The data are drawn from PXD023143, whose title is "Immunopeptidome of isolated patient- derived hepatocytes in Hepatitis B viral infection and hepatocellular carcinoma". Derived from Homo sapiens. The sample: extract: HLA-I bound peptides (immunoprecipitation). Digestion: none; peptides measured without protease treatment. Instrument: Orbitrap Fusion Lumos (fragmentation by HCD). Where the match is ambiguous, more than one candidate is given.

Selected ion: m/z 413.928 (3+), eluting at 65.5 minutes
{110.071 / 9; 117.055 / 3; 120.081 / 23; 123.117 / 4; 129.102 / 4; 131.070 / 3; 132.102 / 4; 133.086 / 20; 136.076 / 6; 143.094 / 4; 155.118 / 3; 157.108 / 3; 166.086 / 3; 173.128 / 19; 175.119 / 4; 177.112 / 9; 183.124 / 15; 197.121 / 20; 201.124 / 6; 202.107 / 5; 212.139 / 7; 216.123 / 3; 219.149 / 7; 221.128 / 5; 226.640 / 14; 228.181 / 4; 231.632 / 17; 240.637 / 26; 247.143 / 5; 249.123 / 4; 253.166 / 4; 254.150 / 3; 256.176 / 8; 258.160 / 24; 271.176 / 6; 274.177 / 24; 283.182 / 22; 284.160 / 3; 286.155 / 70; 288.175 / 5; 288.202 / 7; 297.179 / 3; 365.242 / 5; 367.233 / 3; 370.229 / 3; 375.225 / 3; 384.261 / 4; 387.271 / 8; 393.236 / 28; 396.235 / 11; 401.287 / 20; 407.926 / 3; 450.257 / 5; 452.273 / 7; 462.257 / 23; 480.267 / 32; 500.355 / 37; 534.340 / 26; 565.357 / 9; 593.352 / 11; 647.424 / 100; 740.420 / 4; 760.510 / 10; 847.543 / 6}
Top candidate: RVHSIFVLRL (secure, 99%)
Modified residues: none
Elemental formula: C58H98N18O12
Theoretical neutral mass: 1238.7612 Da
Stretches of unproven order: R1-V2
Fragment matches: 647.424 -> y(5), 500.355 -> y(4), 480.267 -> b(4), 393.236 -> b(3), 240.637 -> b(4)^2, 120.081 -> b(2)-17^2, 462.257 -> b(4)-18, 197.121 -> b(3)^2, 401.287 -> y(3), 173.128 -> internal SI-28, 231.632 -> b(4)-18^2, 593.352 -> b(5), 760.510 -> y(6), 110.071 -> immonium H, 565.357 -> a(5), 256.176 -> b(2), 288.202 -> y(2), 452.273 -> a(4), 219.149 -> internal FV-28, 847.543 -> y(7), 201.124 -> internal SI, 271.176 -> y(2)-17, 365.242 -> a(3), 247.143 -> internal FV, 288.175 -> b(5)-18^2, 384.261 -> y(3)-17, 228.181 -> a(2), 132.102 -> y(1), 740.420 -> b(6), 297.179 -> b(5)^2, 375.225 -> b(3)-18, 407.926 -> precursor-18^3